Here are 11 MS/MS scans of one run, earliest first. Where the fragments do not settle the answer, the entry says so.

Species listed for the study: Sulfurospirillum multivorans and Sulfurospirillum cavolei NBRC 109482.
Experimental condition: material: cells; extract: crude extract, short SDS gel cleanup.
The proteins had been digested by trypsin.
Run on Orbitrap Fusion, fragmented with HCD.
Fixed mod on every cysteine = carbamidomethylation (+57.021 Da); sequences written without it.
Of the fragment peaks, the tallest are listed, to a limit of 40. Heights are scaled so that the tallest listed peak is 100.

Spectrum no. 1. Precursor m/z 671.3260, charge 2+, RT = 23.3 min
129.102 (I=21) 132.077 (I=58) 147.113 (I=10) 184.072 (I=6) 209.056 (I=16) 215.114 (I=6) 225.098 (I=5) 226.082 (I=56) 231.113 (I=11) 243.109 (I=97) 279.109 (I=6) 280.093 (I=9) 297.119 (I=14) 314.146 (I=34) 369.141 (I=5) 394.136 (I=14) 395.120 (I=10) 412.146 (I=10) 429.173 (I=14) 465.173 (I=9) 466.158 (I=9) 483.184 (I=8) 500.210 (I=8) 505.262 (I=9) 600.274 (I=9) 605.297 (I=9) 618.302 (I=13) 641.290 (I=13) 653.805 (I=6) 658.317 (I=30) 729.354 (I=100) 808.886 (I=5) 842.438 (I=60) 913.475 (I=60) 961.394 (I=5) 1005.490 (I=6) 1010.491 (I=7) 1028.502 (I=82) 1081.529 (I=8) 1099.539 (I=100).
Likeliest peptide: unidentified
Observed mass: 1340.637 Da

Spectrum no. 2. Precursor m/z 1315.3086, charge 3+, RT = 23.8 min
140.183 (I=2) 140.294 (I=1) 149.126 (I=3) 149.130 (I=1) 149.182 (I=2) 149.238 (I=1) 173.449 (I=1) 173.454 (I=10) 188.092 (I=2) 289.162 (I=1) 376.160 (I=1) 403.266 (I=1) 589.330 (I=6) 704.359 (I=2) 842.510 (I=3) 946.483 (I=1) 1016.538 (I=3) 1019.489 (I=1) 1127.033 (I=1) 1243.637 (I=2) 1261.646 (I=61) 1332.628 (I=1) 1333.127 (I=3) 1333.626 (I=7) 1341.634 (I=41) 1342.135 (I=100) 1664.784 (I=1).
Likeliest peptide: no confident match
Observed mass: 3942.904 Da

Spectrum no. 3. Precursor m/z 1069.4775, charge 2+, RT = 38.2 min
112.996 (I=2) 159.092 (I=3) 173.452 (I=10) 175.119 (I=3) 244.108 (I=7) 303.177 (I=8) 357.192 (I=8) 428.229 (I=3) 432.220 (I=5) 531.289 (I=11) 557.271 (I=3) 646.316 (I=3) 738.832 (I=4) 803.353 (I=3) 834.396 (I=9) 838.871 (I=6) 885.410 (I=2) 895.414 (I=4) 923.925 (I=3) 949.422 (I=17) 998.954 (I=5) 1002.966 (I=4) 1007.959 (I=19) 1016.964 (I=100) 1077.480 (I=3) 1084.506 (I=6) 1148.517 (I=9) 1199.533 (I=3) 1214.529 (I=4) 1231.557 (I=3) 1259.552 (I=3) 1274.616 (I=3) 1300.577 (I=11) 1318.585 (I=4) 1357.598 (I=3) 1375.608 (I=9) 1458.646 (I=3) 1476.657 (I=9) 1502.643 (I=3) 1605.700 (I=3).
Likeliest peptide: no confident match
Observed mass: 2136.940 Da

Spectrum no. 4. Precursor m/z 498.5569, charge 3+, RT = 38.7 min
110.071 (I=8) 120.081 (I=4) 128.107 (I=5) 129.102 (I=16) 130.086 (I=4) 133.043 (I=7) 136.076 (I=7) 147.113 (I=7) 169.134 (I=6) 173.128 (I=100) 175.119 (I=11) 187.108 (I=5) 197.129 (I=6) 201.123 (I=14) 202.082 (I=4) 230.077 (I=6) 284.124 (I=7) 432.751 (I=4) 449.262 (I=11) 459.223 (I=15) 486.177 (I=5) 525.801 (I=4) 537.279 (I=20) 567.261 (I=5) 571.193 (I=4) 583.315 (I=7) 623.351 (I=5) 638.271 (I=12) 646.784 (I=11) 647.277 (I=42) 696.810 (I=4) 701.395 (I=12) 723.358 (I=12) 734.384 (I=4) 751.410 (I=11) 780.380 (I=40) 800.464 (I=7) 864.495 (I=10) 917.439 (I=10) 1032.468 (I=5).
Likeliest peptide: not identified
Observed mass: 1492.649 Da

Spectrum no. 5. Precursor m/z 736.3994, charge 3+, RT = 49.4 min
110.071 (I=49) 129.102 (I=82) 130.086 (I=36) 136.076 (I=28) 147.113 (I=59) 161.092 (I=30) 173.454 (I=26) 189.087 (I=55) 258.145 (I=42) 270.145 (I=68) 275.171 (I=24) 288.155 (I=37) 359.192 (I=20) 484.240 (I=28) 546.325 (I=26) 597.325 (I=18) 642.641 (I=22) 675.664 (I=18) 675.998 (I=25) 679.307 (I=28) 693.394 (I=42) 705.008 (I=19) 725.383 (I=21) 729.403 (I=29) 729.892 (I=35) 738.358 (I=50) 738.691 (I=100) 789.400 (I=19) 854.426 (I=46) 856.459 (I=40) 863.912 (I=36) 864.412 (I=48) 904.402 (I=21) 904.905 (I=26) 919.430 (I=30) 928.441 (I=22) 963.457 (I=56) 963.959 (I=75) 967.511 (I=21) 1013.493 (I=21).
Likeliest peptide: none found
Observed mass: 2206.176 Da

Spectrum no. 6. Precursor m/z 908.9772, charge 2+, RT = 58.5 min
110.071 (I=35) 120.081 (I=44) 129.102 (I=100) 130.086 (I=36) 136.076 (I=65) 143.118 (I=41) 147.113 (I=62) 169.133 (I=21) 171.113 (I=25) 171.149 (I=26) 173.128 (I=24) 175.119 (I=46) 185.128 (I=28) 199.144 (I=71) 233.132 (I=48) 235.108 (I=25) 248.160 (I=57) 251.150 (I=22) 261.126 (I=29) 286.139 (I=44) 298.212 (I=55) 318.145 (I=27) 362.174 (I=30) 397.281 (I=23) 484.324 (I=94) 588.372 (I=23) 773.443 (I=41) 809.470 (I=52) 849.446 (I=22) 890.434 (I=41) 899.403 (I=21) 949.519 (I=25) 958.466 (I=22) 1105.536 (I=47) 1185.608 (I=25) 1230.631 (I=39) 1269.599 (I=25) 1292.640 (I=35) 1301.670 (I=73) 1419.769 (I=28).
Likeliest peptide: unidentified
Observed mass: 1815.940 Da

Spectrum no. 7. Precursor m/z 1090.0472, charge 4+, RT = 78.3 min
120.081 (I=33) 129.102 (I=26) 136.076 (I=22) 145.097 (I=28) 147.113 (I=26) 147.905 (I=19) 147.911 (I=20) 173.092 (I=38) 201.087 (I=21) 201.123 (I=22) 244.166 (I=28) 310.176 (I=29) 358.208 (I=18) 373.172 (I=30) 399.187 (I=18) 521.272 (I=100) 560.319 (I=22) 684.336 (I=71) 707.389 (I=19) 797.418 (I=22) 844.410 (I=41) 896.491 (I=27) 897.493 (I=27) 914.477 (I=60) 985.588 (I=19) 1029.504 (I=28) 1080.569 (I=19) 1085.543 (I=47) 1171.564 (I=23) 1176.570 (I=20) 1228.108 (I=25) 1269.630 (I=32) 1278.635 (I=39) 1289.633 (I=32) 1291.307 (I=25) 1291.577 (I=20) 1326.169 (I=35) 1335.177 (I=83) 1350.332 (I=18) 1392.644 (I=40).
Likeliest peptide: not identified
Observed mass: 4356.160 Da

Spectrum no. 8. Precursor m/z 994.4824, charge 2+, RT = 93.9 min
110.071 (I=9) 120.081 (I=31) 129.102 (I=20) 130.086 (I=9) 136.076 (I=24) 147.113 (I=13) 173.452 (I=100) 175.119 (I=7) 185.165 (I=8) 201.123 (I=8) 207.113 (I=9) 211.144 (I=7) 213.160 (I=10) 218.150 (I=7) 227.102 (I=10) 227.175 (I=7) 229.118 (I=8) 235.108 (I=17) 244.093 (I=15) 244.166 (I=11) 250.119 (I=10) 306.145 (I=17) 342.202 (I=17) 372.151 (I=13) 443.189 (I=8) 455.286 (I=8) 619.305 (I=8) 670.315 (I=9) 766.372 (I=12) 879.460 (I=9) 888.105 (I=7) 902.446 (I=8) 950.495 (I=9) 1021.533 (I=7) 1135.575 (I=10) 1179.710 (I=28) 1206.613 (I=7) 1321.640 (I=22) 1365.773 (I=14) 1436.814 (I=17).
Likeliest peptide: unassigned
Observed mass: 1986.950 Da

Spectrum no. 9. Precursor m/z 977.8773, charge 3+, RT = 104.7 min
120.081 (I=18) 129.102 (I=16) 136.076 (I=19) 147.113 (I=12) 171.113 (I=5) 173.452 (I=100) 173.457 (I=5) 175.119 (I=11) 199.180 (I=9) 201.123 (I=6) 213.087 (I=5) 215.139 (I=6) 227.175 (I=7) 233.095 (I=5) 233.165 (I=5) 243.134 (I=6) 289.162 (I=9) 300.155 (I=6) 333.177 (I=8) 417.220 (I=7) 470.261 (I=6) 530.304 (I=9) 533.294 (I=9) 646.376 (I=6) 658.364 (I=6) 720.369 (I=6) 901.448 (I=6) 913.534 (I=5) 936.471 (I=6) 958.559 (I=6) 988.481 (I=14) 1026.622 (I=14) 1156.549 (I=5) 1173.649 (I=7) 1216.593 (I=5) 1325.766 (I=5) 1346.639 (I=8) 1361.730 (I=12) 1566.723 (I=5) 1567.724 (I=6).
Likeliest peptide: LITSDKVVGIIGEMISTNTAQIISIADK selected as M+1 (confidence 90%)
Mods: none
Intensity explained: 32%
Observed mass: 2930.610 Da (M+1 peak)
Annotated peaks:
- y(1)-H2O, 129.102
- y(1), 147.113
- a(2), 199.180
- b(2), 227.175
- internal-IGE, 300.155
- y(3), 333.177
- y(10)++, 530.304
- y(5), 533.294
- y(6), 646.376
- b(9), 913.534
- y(9), 958.559
- b(10), 1026.622
- y(11), 1173.649
- b(13), 1325.766
- y(13), 1361.730

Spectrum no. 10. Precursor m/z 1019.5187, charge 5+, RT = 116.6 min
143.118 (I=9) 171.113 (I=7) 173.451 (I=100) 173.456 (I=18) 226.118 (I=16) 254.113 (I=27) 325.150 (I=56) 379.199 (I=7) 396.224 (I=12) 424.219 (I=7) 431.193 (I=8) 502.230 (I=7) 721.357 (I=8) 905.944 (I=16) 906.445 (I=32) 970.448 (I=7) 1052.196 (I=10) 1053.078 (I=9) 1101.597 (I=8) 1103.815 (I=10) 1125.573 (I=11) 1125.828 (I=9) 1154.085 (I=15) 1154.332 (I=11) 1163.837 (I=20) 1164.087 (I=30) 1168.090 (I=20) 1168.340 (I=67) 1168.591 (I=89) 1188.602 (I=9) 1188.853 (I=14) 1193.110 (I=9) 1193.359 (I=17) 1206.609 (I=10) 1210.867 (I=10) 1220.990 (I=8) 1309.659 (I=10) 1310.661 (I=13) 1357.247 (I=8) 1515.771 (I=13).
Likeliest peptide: unidentified
Observed mass: 5092.557 Da

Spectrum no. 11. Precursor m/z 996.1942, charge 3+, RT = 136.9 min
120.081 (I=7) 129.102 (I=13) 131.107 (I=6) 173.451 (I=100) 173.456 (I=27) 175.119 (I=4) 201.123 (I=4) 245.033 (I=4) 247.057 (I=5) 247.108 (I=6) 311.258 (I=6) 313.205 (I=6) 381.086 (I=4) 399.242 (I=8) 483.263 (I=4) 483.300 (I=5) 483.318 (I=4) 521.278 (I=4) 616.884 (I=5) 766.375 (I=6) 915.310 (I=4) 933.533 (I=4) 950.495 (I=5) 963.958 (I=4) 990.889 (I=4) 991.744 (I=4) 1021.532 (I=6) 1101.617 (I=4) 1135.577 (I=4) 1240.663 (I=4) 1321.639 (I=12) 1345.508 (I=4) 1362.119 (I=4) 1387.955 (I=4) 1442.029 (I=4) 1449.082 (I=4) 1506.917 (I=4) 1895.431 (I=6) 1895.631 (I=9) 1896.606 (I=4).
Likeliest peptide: unidentified
Observed mass: 2985.561 Da